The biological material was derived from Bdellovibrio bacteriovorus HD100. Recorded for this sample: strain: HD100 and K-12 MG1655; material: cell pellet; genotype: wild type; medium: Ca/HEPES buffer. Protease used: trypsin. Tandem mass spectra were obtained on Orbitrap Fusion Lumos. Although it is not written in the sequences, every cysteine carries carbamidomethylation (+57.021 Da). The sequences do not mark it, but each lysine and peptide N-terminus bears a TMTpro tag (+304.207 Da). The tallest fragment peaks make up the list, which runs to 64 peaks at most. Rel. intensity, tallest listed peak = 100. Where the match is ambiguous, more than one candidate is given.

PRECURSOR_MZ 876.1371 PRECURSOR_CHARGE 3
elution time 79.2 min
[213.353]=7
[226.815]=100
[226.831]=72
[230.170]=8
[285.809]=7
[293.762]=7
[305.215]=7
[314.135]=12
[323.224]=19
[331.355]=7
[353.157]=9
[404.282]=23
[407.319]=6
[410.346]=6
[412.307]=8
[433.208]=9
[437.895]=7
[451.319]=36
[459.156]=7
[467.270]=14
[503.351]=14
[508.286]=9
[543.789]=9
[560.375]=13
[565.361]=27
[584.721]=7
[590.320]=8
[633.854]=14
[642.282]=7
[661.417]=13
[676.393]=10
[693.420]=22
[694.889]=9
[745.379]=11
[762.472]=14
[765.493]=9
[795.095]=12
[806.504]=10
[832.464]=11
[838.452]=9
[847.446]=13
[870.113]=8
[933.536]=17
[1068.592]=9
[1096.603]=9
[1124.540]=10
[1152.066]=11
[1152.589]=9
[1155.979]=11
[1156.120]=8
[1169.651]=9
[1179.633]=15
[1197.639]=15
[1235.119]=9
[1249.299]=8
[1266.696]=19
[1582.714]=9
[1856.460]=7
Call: VVGTTNGYTYPTDFLQNK
Assignment confidence: 99%
PTMs: only the fixed ones
Mass error: -1.6 ppm
Share of listed intensity explained: 40%
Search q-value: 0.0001
Organism: Bdellovibrio bacteriovorus
Neutral mass: 2625.389 Da
Identified fragments: 451.32 -> y1, 565.36 -> y2, 404.28 -> b1, 693.42 -> y3, 1266.70 -> y8, 933.54 -> b7, 1197.64 -> b9, 1179.63 -> b9-H2O, 503.35 -> b2, 762.47 -> b5, 633.85 -> y8++, 847.45 -> y11++, 661.42 -> b4, 560.38 -> b3, 314.14 -> int. PTD, 676.39 -> y3-NH3, 806.50 -> y4, 1068.59 -> y6, 1169.65 -> y7, 1096.60 -> b8, 305.22 -> intact tag